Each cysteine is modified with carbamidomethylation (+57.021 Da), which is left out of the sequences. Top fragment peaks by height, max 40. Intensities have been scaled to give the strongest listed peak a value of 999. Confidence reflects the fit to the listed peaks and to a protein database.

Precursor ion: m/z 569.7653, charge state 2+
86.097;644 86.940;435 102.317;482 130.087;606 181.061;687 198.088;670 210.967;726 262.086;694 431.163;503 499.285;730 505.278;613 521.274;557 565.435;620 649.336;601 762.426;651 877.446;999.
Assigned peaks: 86.10 is L/I immonium, 130.09 is y1-17, 198.09 is b2-64, 262.09 is b2, 649.34 is y6, 877.45 is y8
Rank 1: NM(ox)LDSVNAMK
Confidence: 0.60
Runners-up: none of these 0.40

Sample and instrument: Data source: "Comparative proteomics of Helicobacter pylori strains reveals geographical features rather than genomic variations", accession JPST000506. Sample details: organism: Helicobacter pylori. Proteins were digested with trypsin.